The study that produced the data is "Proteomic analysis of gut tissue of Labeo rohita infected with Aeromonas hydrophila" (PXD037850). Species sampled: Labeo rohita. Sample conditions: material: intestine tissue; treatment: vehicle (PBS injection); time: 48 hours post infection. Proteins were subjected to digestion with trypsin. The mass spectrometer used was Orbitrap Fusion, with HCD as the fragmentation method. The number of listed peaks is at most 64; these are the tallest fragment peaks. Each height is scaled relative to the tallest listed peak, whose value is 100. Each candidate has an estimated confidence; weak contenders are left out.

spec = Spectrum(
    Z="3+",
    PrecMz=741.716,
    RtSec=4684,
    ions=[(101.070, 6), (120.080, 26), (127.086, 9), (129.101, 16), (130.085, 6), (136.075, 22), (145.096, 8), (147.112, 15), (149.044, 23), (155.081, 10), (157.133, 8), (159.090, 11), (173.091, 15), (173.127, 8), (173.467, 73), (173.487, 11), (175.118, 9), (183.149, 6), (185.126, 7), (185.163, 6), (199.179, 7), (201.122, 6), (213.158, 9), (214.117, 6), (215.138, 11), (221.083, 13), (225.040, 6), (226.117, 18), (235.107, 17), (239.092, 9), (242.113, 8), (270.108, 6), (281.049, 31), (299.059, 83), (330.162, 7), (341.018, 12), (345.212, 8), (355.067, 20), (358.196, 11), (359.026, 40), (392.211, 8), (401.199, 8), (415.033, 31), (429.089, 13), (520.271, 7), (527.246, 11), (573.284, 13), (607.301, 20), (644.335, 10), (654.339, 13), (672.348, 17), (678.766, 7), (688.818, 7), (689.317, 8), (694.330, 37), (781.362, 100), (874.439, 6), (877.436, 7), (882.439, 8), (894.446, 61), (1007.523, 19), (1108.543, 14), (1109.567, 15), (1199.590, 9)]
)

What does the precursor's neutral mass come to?
The expression (m/z − 1.00728) × 3 evaluates to 2222.126 Da.

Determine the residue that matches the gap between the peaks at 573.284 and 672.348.
The residue matching the gap of 99.064 is valine (V), residue mass 99.068.

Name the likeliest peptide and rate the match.
ATASELVIDSQTLISSSQTGSK
Estimated probability: 0.99
Close rivals: none

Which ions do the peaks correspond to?
imm. Q = 101.070, y1-H2O = 129.101, y1-NH3 = 130.085, a2 = 145.096, y1 = 147.112, b2-H2O = 155.081, b2 = 173.091, b3-H2O = 226.117, internal SEL = 330.162, y4 = 392.211, internal ASEL = 401.199, y5 = 520.271, b6 = 573.284, y6 = 607.301, b7-H2O = 654.339, b7 = 672.348, y7 = 694.330, y8 = 781.362, y9 = 894.446, y10 = 1007.523

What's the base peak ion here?
The peak at m/z 781.362 is y8: the last 8 residues (SSSQTGSK), charge 1+.